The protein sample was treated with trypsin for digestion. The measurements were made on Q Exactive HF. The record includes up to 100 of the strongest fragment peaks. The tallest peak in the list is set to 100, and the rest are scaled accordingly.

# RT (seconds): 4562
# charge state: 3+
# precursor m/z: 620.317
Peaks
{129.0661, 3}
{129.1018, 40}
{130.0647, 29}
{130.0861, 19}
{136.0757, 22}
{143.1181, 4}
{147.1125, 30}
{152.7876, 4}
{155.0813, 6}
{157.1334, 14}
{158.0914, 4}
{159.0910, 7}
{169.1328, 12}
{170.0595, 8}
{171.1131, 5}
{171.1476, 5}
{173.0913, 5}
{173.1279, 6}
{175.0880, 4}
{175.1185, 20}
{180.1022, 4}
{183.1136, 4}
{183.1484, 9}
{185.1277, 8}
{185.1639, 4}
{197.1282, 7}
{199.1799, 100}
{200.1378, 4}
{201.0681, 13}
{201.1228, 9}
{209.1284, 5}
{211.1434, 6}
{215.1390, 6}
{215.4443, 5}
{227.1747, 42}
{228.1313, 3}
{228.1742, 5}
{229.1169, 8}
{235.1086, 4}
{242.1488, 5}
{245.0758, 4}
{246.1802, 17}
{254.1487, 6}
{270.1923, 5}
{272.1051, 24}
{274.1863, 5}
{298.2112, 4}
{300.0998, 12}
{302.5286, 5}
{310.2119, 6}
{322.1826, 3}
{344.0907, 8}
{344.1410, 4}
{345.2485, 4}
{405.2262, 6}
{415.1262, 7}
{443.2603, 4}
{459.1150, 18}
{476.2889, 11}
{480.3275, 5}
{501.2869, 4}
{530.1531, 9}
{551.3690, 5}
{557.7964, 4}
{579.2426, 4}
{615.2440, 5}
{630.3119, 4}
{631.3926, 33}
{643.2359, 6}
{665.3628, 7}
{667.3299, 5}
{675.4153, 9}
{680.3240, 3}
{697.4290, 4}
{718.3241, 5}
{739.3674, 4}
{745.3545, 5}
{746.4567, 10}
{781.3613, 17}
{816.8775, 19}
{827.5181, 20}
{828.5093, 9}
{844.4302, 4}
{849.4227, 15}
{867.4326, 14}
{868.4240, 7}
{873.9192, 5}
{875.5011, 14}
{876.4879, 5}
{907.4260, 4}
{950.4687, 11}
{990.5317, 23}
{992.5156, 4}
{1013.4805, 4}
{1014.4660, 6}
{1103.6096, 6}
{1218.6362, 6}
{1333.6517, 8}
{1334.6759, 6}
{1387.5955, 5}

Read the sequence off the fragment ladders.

The precursor m/z of 620.317 at charge 3+ translates to a neutral mass of 1857.929 Da.

y ladder as read from the C-terminus, with water plus a proton (19.018) as the base:
y1 147.1125: +128.0947 = K
y2 246.1802: +99.0677 = V
y3 345.2485: +99.0683 = V
y4 476.2889: +131.0404 = M
y6 675.4153: +199.1264 = possibly A + K
y7 746.4567: +71.0414 = A
y8 875.5011: +129.0444 = E
y9 990.5317: +115.0306 = D
y10 1103.6096: +113.0779 = L/I
y11 1218.6362: +115.0266 = D
y12 1333.6517: +115.0155 = D
Intact peptide (MH+) less the final y ion: 525.28 = residues left unassigned

b series read N-terminus first; origin at a proton (1.007):
b2 227.1747: +226.1674 = a gap consistent with L/I + L/I
b3 298.2112: +71.0365 = A

Given the precursor mass, the b ion at 298.2112 and the y ion at 1333.6517 break bonds that are 228.08 apart: C(+125.05)

Putting the steps together: {226.1674}AC[Nethylmaleimide]DDLDEA{199.1264}MVVK. This is not a full sequence. Mass does not tell L from I, so L stands for either.

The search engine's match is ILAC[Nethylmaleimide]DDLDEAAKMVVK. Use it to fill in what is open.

226.1674: IL, 226.168 by calculation
199.1264: AK, 199.132 by calculation
The peptide's calculated mass is 1857.922 Da.

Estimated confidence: 99%
Labelled peaks: y1 +K 147.1125 | y2 +V 246.1802 | y3 +V 345.2485 | y3 2+ 173.1279 | y4 +M 476.2889 | y6 +AK 675.4153 | y7 +A 746.4567 | y8 +E 875.5011 | y9 +D 990.5317 | y10 +L 1103.6096 | y11 +D 1218.6362 | y12 +D 1333.6517 | y12 2+ 667.3299 | y13 2+ +C[Nethylmaleimide] 781.3613 | y14 2+ +A 816.8775 | b2 +IL 227.1747 | b3 +A 298.2112 | y1-H2O 129.1018 | y1-NH3 130.0861 | a2 199.1799 | internal AC[Nethylmaleimide]D 415.1262 | internal C[Nethylmaleimide]DD 459.1150 | internal AC[Nethylmaleimide]DD 530.1531